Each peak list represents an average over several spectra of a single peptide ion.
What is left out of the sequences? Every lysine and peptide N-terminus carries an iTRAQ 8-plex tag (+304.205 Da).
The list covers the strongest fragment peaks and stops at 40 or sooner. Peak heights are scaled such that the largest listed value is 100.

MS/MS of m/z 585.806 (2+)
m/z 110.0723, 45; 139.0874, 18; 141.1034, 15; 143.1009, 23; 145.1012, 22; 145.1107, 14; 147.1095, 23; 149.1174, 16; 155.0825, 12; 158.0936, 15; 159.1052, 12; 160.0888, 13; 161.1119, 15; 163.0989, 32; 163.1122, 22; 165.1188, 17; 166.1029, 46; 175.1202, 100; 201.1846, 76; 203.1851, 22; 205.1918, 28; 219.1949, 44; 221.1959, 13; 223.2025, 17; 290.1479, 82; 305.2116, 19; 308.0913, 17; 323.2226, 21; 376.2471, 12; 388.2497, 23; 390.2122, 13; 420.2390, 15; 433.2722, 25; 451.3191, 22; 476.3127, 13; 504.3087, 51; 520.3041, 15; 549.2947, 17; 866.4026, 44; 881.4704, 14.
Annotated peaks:
175.12	y1 +R
290.15	y2 +D
520.30	b2 +SQ
881.47	b5 +VFD
158.09	y1-NH3
305.21	tag ion
Proposed sequence: SQVFDDR
Confidence in the match: secure
Modifications: only the fixed ones
Formula: C43[13C]7H79N14[15N]O17
Intensity explained: 23%
Backbone bonds with an ion: 3 of 6
Source protein: GTP pyrophosphokinase (relA, P0AG20)
Position in protein: 399-405
Organism: Escherichia coli

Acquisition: In terms of species, the sample is from Escherichia coli. Fragmented using HCD.